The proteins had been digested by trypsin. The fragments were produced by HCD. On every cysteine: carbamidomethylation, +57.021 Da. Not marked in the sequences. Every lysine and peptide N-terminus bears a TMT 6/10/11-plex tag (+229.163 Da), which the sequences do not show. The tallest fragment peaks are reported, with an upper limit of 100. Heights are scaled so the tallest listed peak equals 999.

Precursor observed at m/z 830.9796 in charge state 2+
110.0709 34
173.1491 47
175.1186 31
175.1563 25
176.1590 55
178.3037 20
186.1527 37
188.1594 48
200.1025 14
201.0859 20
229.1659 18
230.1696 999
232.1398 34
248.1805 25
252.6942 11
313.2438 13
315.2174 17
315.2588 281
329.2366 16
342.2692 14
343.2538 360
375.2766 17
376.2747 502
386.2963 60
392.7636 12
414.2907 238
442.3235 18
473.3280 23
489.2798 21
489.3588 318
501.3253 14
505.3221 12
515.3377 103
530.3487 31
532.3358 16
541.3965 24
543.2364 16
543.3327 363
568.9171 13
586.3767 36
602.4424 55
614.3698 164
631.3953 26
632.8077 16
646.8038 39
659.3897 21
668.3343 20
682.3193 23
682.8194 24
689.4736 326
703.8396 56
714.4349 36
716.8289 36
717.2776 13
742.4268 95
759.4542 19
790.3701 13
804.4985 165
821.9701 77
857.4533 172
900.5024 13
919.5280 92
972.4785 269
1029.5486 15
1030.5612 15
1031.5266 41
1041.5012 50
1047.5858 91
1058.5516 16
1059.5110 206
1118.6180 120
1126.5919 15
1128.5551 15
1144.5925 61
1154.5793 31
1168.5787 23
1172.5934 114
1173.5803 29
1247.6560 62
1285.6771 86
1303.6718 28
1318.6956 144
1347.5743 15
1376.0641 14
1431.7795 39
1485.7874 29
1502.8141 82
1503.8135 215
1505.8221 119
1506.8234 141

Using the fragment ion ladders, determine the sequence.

Precursor record: m/z 830.9796 | charge 2+ | neutral mass 1659.945 Da.

y series, read from the C-terminus, beginning at water plus a proton (19.018):
y1 376.2747: +357.2569 = K(+229.16)
y2 489.3588: +113.0841 = L/I
y3 602.4424: +113.0836 = L/I
y4 689.4736: +87.0312 = S
y5 804.4985: +115.0249 = D
y6 919.5280: +115.0295 = D
y7 1047.5858: +128.0578 = Q
y8 1118.6180: +71.0322 = A
y9 1247.6560: +129.0380 = E
y10 1318.6956: +71.0396 = A
Between the last y ion and the whole peptide (MH+): 342.26 = L/I with the terminal +229.16

b ladder (N-terminus first), start = proton (1.007):
b1 343.2538: +342.2465 = L/I with the terminal +229.16
b2 414.2907: +71.0369 = A
b3 543.3327: +129.0420 = E
b4 614.3698: +71.0371 = A
b5 742.4268: +128.0570 = Q
b6 857.4533: +115.0265 = D
b7 972.4785: +115.0252 = D
b8 1059.5110: +87.0325 = S
b9 1172.5934: +113.0824 = L/I
b10 1285.6771: +113.0837 = L/I
From the final b ion to the full peptide (MH+, water subtracted): 357.26 = K(+229.16)

Assigned peptide LAEAQDDSILK, theoretical mass 1659.945 Da. Telling L from I takes more than these masses.

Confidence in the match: 0.99
Peak assignments:
m/z 200.1025: internal AQ
m/z 201.0859: internal AE
m/z 230.1696: cleaved tag
m/z 315.2588: a1
m/z 343.2538: b1
m/z 376.2747: y1
m/z 386.2963: a2
m/z 414.2907: b2
m/z 489.3588: y2
m/z 515.3377: a3
m/z 543.3327: b3
m/z 586.3767: a4
m/z 602.4424: y3
m/z 614.3698: b4
m/z 689.4736: y4
m/z 714.4349: a5
m/z 742.4268: b5
m/z 804.4985: y5
m/z 821.9701: prec-18(2+)
m/z 857.4533: b6
m/z 919.5280: y6
m/z 972.4785: b7
m/z 1030.5612: y7-17
m/z 1041.5012: b8-18
m/z 1047.5858: y7
m/z 1059.5110: b8
m/z 1118.6180: y8
m/z 1154.5793: b9-18
m/z 1172.5934: b9
m/z 1247.6560: y9
m/z 1285.6771: b10
m/z 1318.6956: y10